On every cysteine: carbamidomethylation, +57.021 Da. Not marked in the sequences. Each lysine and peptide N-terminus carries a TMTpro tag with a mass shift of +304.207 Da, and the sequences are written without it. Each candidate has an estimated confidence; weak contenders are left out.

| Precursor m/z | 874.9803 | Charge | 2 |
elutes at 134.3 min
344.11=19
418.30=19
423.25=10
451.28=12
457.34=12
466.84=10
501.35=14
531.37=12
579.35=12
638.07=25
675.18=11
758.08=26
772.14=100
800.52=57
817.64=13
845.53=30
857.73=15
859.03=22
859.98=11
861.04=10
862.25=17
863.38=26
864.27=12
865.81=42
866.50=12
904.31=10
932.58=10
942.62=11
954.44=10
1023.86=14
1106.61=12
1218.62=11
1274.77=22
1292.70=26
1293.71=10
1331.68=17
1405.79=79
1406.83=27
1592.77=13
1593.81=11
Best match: ILGSGISSSSVLHGM
Estimated confidence: very high
Other possibilities: none close
Mods: only the fixed ones
Chemical formula: C69[13C]7H130N18[15N]2O24S
Bonds covered: 9 of 14
Protein: T-complex protein 1 subunit theta (CCT8, P50990)
Location: 207-221
Observed mass: 1747.946 Da
Termini: one end was not made by the enzyme
Order taken from the database: G3-I6, S10-V11
What each peak is: 344.11 [y3], 418.30 [b1], 457.34 [y4], 531.37 [b2], 772.14 [b13(2+)], 800.52 [b14(2+)], 845.53 [b6], 865.81 [p-H2O(2+)], 904.31 [y9], 932.58 [b7], 1106.61 [b9], 1218.62 [y13], 1274.77 [b11-H2O], 1292.70 [b11], 1293.71 [b11 13C], 1331.68 [y14], 1405.79 [b12], 1406.83 [b12 13C]

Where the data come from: The biological material was derived from Homo sapiens. The sample: strain: HEK293A; material: cells; extract: streptavidin pulldown of biotinylated proteins; multiplexed conditions: Galphaq(Q209L)-TurboID, Galphaq(wild type)-TurboID, TurboID-CaaX control. The proteins underwent trypsin digestion. MS/MS on Orbitrap Fusion, fragmentation by CID. Expect fragment mass errors of up to 0.5 m/z.